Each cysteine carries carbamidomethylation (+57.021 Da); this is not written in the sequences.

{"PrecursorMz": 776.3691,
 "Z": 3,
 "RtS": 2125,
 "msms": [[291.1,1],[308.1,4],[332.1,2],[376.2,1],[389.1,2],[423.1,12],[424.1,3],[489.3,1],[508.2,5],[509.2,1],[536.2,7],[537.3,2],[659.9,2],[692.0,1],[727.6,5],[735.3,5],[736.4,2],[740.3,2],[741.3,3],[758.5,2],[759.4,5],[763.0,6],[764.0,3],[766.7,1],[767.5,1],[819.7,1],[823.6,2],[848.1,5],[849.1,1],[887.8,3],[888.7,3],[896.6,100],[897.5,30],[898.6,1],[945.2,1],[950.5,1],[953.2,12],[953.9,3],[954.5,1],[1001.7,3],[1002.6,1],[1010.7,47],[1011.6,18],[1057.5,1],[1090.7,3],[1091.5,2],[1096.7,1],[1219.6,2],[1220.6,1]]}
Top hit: FCDLPGIM(+31.99)QHFTIPASAFDK [low, 40%]; else anything else [low, 60%]
Precursor neutral mass: 2326.085 Da
Matched peaks:
b2+ 308.1
b3+ 423.1
b3+ 13C 424.1
a4+ 508.2
b4+ 536.2
b4+ 13C 537.3
y7+ 735.3
y7+ 13C 736.4
y13++ 763.0
y15++ 848.1
y16++ 896.6
y17++ 953.2
y18++ 1010.7
y19++ 1090.7

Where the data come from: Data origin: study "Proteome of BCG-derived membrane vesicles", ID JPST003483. Organism: Mycobacterium tuberculosis variant bovis BCG. The protease used was trypsin. MS/MS acquired on LTQ Orbitrap Velos Pro. Fragment tolerance: 0.5 m/z.